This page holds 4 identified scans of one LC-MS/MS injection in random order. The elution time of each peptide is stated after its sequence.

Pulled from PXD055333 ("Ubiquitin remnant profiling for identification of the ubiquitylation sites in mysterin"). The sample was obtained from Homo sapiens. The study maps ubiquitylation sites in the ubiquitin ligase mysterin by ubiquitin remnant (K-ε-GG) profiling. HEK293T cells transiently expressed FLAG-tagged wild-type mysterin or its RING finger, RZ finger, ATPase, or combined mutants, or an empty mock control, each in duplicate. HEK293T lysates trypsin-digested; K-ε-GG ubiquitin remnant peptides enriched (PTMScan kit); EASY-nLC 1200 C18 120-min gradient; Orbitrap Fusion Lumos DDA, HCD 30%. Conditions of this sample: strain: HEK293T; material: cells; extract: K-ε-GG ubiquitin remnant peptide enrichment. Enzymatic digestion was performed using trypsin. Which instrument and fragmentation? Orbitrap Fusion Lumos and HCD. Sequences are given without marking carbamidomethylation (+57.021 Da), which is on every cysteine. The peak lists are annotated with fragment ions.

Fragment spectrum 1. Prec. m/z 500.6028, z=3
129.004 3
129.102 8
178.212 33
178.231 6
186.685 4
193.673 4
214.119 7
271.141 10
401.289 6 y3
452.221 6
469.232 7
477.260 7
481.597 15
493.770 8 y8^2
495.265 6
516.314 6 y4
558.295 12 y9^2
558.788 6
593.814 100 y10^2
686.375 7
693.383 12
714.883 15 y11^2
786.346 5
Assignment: AK(gg)AERENADIIR 99%
Elution time: 37.0 minutes

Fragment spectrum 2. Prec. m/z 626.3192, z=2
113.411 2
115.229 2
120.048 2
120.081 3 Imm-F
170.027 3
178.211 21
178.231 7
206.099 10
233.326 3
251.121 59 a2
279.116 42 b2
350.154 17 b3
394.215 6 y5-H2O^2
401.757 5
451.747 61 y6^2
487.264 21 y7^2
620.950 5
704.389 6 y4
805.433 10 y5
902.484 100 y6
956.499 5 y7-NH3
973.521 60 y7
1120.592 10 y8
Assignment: MFAPTK(gg)TWR 99%
Elution time: 52.9 minutes

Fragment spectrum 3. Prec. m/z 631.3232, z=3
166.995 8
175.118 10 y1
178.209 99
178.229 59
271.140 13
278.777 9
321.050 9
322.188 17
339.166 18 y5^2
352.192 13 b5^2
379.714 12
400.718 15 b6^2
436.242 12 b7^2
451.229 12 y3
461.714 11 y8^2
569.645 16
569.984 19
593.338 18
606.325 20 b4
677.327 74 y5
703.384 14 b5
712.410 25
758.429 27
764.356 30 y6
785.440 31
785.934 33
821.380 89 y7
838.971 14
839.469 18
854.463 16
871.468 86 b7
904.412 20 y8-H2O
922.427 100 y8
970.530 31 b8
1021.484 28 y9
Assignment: YK(gg)VTPPAVTGSPEFER 99%
Elution time: 61.1 minutes

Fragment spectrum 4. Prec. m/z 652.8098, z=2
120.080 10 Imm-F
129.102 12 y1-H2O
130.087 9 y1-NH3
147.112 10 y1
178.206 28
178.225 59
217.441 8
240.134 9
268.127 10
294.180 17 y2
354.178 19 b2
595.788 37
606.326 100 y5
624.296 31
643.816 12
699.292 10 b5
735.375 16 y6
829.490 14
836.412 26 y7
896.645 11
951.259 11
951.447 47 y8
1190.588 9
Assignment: (pyro)-QK(gg)DTEPTNFK 99%
Elution time: 44.7 minutes